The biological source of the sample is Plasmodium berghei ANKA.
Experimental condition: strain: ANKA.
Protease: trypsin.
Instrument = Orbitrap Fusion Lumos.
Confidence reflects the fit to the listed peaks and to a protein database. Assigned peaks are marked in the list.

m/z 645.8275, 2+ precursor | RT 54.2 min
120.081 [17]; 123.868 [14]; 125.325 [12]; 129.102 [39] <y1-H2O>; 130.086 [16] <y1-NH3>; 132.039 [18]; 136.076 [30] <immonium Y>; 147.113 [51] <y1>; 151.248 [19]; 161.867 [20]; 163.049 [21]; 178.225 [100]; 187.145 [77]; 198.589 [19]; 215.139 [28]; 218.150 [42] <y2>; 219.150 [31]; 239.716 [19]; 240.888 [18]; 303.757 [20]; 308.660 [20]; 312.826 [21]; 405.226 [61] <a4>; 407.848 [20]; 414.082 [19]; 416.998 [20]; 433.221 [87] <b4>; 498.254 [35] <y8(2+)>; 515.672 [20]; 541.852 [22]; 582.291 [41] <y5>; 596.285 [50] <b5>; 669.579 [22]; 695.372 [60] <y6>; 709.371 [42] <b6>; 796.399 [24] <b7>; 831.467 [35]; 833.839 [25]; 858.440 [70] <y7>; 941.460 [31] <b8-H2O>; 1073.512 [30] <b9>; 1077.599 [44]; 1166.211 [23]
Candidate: (pyro)-QIAHYLSYNAK
Certainty: high
Modified residues: cyclisation to pyroglutamate on the N-terminus | Explained intensity: 50% | Bonds covered: 7 of 10 | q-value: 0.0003 | Neutral mass: 1289.640 Da | Order taken from the database: Q1-A3, Y8-N9